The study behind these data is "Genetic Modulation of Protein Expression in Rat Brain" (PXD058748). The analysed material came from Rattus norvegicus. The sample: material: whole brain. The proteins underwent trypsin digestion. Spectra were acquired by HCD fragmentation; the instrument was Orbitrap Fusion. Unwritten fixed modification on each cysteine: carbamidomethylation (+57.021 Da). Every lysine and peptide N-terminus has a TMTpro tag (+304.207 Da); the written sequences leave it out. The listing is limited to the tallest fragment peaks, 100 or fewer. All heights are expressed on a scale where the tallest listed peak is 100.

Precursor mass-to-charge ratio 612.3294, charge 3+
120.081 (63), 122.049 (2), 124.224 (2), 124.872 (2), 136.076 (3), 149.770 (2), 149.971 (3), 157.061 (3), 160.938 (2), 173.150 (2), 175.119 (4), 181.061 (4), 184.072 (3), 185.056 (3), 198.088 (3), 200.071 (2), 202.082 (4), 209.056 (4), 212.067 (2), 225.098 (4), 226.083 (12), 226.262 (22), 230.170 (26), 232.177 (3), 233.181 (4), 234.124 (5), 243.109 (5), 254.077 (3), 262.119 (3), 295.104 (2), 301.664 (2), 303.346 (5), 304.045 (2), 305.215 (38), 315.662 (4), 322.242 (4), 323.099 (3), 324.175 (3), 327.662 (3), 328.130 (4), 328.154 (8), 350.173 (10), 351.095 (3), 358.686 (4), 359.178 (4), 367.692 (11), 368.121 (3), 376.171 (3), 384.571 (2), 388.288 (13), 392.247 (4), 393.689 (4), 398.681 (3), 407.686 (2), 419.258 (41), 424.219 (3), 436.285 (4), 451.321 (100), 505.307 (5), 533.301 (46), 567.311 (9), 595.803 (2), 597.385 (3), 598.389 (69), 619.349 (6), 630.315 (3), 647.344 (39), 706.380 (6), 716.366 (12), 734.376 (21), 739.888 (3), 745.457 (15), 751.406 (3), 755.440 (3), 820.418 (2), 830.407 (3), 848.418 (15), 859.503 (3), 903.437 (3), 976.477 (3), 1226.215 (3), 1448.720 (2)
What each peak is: 451.321 -> y1 +K | 598.389 -> y2 +F | 745.457 -> y3 +F | 859.503 -> y4 +N | 419.258 -> b1 +N | 533.301 -> b2 +N | 647.344 -> b3 +N | 734.376 -> b4 +S | 848.418 -> b5 +N | 976.477 -> b6 +Q | 630.315 -> b3-NH3 | 716.366 -> b4-H2O | 830.407 -> b5-H2O | 505.307 -> a2 | 619.349 -> a3 | 706.380 -> a4 | 184.072 -> int(NS-H2O) | 202.082 -> int(NS) | 234.124 -> int(NF-CO) | 243.109 -> int(NQ) | 262.119 -> int(NF) | 120.081 -> imm(F) | 305.215 -> cleaved tag
Suggested sequence: NNNSNQNFFK (very strong)
PTMs: only the fixed ones; Calculated mass: 1833.9619 Da; Matched intensity: 66%; Protein match: General vesicular transport factor p115 (Uso1, P41542); Protein positions: 242-251; Species: Rattus norvegicus; Order not shown by the fragments: none